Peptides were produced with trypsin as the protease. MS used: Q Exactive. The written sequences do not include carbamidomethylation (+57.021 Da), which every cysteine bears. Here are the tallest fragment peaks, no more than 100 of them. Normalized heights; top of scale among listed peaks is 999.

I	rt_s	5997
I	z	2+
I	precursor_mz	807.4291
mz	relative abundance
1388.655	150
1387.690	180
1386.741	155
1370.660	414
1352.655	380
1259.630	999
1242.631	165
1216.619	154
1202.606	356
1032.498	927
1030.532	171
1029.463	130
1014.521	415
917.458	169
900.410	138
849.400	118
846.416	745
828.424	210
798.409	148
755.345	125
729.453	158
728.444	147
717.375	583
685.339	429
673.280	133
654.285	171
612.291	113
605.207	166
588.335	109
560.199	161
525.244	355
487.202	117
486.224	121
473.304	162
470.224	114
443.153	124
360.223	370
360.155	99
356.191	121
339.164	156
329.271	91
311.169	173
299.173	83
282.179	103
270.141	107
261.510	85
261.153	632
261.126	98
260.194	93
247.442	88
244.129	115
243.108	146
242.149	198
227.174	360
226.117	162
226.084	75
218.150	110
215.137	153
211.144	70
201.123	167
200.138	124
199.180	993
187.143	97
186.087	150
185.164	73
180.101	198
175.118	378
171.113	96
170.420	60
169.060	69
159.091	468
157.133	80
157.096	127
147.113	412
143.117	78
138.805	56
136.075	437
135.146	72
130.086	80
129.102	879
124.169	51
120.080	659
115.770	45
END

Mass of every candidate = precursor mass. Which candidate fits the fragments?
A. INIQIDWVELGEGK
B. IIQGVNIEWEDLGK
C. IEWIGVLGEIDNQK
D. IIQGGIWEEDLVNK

IIQGGIWEEDLVNK, listed as D. Number of matched b and y ions: 4 for A, 5 for B, 1 for C and 12 for D.

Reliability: 0.99
Fragment annotation: 129.10 y1-H2O, 130.09 y1-NH3, 143.12 GI-CO internal, 147.11 y1, 159.09 immonium W, 171.11 GI internal, 186.09 QG internal, 199.18 a2, 227.17 b2, 242.15 IQ internal, 243.11 QGG internal, 244.13 y2-NH3, 261.15 y2, 299.17 IQG internal, 356.19 IQGG internal, 360.22 y3, 473.30 y4, 487.20 EEDL internal, 560.20 WEED internal, 588.34 y5, 685.34 y12-H2O 2+, 717.38 y6, 846.42 y7, 1032.50 y8, 1202.61 y10, 1259.63 y11, 1370.66 y12-NH3, 1387.69 y12